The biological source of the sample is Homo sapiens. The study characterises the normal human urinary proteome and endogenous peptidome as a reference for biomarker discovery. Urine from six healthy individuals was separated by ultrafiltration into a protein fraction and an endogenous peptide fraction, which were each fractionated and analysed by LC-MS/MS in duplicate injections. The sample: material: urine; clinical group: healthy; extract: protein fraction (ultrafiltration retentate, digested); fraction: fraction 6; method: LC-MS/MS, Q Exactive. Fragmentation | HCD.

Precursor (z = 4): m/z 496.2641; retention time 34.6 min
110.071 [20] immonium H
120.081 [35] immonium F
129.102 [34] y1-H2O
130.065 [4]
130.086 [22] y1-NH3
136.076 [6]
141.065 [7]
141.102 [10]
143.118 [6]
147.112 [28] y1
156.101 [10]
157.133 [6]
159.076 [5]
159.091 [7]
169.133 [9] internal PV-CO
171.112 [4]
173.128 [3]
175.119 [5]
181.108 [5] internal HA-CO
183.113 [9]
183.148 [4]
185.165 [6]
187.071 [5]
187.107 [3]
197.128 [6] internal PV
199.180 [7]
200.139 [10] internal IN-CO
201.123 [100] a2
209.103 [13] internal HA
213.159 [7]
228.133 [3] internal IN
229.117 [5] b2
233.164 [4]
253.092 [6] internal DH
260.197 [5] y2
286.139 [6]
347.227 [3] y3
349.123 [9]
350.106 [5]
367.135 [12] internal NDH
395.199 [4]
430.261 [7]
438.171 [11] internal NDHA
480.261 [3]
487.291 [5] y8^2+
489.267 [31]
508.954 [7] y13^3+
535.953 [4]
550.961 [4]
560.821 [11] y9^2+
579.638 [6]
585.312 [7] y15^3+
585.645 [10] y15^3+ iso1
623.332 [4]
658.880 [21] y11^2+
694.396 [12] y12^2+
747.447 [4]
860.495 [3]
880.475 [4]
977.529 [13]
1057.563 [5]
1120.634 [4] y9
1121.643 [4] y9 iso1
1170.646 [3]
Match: DINDHAPVFLDREISLK - 99%
Mods: none
Molecular formula: C88H140N24O28
Theoretical neutral mass: 1981.0269 Da
Error: +0.2 ppm
Explained intensity: 64%
Bonds covered: 9 of 16
Protein: Protocadherin beta-7 (PCDHB7, Q9Y5E2)
Protein positions: 125-141
Neutral mass: 1981.027 Da